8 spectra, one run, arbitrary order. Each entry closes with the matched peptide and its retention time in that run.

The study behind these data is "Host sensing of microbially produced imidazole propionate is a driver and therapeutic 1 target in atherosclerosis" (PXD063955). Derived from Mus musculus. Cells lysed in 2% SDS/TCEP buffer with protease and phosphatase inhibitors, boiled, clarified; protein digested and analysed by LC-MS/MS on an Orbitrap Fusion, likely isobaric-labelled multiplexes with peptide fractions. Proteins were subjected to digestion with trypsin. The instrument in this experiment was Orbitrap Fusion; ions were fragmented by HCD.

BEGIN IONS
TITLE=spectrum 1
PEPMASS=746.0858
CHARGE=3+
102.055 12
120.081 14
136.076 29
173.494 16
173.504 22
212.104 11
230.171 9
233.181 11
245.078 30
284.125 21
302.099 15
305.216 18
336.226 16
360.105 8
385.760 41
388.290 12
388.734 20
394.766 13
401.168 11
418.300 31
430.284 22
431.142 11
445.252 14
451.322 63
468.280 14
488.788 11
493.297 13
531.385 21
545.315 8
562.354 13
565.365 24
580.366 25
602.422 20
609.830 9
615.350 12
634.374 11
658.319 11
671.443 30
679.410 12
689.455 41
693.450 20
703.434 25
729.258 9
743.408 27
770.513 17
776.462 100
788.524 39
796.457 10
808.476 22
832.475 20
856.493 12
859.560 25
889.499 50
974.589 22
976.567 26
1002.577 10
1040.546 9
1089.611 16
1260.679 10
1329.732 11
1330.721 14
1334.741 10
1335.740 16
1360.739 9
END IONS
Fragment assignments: 451.322 = y1+, 889.499 = b6+, 976.567 = y6+, 703.434 = b4+, 580.366 = y2+, 808.476 = y4+, 284.125 = PAD internal, 693.450 = y3+, 832.475 = b5+, 305.216 = intact tag, 1089.611 = b8+, 1330.721 = y10-NH3+, 562.354 = a3+, 493.297 = b2+, 102.055 = imm(E), 488.788 = y6++, 1329.732 = y10-H2O+, 1260.679 = b10+, 1002.577 = b7+
Leading candidate: [TMTpro]-TSPIEGLSGNPADLEK[TMTpro] (almost certain, 99%)
Likely interfering peptide: [TMTpro]-LIASVADDEAAVPNNK[TMTpro] (3+, m/z 745.75): 531.385 = b2+, 565.365 = y2+, 602.422 = b3+, 679.410 = y3+, 689.455 = b4+, 776.462 = y4+, 788.524 = b5+, 859.560 = b6+, 974.589 = b7+, 1360.739 = b11+
RT: 189.4 min

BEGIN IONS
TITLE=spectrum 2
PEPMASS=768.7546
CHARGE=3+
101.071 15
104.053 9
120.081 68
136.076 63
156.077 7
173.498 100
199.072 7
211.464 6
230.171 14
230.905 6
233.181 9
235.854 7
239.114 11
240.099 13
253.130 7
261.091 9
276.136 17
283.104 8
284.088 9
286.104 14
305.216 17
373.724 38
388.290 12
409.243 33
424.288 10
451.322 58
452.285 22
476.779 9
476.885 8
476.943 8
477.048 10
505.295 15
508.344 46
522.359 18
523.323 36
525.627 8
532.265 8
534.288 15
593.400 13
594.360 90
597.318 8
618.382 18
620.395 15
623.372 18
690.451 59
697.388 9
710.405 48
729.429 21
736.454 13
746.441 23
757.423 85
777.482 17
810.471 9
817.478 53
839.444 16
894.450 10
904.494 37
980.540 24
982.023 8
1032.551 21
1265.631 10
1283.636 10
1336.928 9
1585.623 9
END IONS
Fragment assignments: 136.076 = imm(Y), 690.451 = y4+, 451.322 = y1+, 817.478 = b5+, 980.540 = b6+, 746.441 = b4+, 522.359 = y2+, 618.382 = b3+, 305.216 = intact tag, 777.482 = y5+, 505.295 = b2+, 101.071 = imm(Q), 593.400 = y3+, 1265.631 = b9-H2O+, 104.053 = imm(M)
Leading candidate: [TMTpro]-EAIQAYSESLMSPAAK[TMTpro] (almost certain, 99%)
RT: 211.0 min

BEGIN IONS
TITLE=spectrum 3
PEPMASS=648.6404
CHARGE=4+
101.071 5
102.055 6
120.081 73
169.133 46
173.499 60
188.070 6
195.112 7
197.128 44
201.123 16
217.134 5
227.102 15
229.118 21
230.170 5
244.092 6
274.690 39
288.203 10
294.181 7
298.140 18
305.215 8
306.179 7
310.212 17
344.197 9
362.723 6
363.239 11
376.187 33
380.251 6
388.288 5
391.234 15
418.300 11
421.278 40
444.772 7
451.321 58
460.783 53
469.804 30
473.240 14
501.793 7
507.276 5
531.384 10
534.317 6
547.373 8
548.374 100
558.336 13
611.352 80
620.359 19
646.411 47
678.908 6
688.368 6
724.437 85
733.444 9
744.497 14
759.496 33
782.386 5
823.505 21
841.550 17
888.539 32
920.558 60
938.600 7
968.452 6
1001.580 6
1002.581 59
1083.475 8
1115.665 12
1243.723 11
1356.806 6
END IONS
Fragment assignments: 548.374 = y2+, 1002.581 = b6+, 451.321 = y1+, 646.411 = b3+, 421.278 = y5++, 274.690 = y2++, 759.496 = b4+, 888.539 = b5+, 469.804 = y6++, 298.140 = PEA internal, 841.550 = y5+, 391.234 = PPPV internal, 744.497 = y4+, 1115.665 = b7+, 418.300 = b1+, 1243.723 = b8+, 531.384 = b2+, 305.215 = intact tag, 294.181 = PPV internal, 938.600 = y6+, 1356.806 = b9+, 102.055 = imm(E), 101.071 = imm(Q)
Leading candidate: [TMTpro]-LLDLENIQIPEAPPPVPK[TMTpro] (almost certain, 99%)
RT: 322.5 min

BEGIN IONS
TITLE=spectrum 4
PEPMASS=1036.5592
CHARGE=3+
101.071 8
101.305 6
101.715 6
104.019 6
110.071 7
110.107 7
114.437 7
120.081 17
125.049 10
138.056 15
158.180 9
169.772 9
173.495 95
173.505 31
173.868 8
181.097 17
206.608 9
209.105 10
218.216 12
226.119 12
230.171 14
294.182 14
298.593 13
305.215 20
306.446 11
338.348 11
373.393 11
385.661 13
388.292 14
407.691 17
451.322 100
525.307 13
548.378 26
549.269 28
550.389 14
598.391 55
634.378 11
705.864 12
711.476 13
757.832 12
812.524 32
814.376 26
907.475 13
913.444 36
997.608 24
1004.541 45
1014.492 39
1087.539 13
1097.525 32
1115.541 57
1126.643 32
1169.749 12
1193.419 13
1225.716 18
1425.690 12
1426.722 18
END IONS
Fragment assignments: 451.322 = y1+, 1115.541 = b7+, 598.391 = y2+, 1014.492 = b6+, 913.444 = b5+, 1126.643 = y8+, 812.524 = y4+, 1097.525 = b7-H2O+, 814.376 = b4+, 997.608 = y7+, 305.215 = intact tag, 1426.722 = b10+, 1225.716 = y9+, 120.081 = imm(F), 711.476 = y3+, 1087.539 = a7+, 525.307 = b2+, 101.071 = imm(Q)
Leading candidate: [TMTpro]-GYC[Carbamidomethyl]EVTTPTLVQTQVEGGATLFK[TMTpro] (almost certain, 99%)
RT: 280.2 min

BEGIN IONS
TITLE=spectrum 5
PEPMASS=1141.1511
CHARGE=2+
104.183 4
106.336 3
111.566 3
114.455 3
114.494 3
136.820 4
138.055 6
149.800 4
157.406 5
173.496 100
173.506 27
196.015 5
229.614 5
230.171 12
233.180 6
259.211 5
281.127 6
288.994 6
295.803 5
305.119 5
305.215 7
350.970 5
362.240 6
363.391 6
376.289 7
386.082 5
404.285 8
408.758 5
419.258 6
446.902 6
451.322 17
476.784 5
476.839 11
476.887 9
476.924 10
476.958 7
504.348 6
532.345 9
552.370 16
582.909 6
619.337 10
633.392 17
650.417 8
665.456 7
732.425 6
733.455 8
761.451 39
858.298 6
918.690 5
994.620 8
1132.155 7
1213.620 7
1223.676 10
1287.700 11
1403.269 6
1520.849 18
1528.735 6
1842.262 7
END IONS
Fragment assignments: 761.451 = b5+, 1520.849 = y11+, 451.322 = y1+, 633.392 = b4+, 552.370 = y2+, 1287.700 = b10+, 1223.676 = y8+, 532.345 = b3+, 994.620 = y6+, 733.455 = a5+, 665.456 = y3+, 1132.155 = precursor-H2O++, 305.215 = intact tag, 362.240 = b1+, 419.258 = b2+, 504.348 = a3+
Leading candidate: [TMTpro]-GGLTQPSINDSLEITK[TMTpro] (almost certain, 99%)
RT: 197.0 min

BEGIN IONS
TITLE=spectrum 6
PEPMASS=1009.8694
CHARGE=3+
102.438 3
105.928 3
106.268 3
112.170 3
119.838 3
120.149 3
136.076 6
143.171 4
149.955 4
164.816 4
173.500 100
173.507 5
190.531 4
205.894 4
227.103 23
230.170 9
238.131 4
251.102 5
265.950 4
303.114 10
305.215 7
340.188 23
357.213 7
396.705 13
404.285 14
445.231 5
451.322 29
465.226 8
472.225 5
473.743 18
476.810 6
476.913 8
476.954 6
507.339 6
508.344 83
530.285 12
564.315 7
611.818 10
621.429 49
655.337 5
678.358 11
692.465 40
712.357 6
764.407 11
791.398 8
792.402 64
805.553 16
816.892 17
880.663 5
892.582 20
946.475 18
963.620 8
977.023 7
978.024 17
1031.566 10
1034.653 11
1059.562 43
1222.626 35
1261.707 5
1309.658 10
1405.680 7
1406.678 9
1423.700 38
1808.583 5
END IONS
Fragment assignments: 508.344 = y2+, 792.402 = b4+, 621.429 = y3+, 1059.562 = b7+, 692.465 = y4+, 1423.700 = b10+, 1222.626 = b8+, 451.322 = y1+, 340.188 = PEL internal, 227.103 = PE internal, 892.582 = y6+, 946.475 = b6+, 805.553 = y5+, 404.285 = b1+, 1034.653 = y8+, 764.407 = a4+, 678.358 = b3+, 303.114 = C[Carbamidomethyl]AA internal, 1309.658 = b9+, 1031.566 = a7+, 1406.678 = b10-NH3+, 963.620 = y7+, 1405.680 = b10-H2O+, 305.215 = intact tag, 564.315 = b2+, 136.076 = imm(Y), 251.102 = YS internal
Leading candidate: [TMTpro]-VC[Carbamidomethyl]NNPGLYSNPELC[Carbamidomethyl]AAASLALGK[TMTpro] (almost certain, 99%)
RT: 295.0 min

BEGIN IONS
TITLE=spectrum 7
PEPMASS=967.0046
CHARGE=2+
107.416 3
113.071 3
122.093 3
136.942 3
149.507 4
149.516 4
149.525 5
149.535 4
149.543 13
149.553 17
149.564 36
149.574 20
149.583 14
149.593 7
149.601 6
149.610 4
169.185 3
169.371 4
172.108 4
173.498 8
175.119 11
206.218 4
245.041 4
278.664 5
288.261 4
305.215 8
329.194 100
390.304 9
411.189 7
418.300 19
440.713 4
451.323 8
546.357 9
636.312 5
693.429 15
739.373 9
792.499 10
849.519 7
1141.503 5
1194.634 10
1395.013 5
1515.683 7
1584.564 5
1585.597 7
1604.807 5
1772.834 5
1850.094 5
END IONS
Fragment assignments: 329.194 = y3+, 418.300 = b1+, 693.429 = b3+, 175.119 = y1+, 1194.634 = b8+, 792.499 = b4+, 390.304 = a1+, 739.373 = y7+, 546.357 = b2+, 305.215 = intact tag, 1515.683 = y14+, 411.189 = PPTD internal, 849.519 = b5+, 1604.807 = b12+, 1141.503 = y11+
Leading candidate: [TMTpro]-IQFVGAC[Carbamidomethyl]NPPTDPGR (almost certain, 99%)
RT: 144.9 min

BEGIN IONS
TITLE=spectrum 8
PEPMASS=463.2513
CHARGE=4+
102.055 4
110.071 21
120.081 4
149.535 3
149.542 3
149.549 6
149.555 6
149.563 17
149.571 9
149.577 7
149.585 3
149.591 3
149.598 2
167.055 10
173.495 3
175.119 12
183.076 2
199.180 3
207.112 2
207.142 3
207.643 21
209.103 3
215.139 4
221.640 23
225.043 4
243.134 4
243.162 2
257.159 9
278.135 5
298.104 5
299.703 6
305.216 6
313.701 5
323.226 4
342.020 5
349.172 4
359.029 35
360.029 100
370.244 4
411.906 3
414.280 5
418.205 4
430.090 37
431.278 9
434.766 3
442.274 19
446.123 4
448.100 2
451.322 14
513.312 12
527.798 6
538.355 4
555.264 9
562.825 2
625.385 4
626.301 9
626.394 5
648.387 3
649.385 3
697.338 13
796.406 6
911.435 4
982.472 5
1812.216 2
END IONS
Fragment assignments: 221.640 = b1++, 110.071 = imm(H), 442.274 = b1+, 697.338 = y6+, 513.312 = b2+, 175.119 = y1+, 555.264 = y4+, 626.301 = y5+, 257.159 = b2++, 796.406 = y7+, 527.798 = b7++, 305.216 = intact tag, 414.280 = a1+, 626.394 = b3+, 313.701 = b3++, 278.135 = y4++, 982.472 = y9+, 349.172 = y6++, 370.244 = b4++, 911.435 = y8+, 418.205 = y3+, 102.055 = imm(E), 434.766 = b5++
Leading candidate: [TMTpro]-HALLEADVAAHQDR (almost certain, 99%)
RT: 74.7 min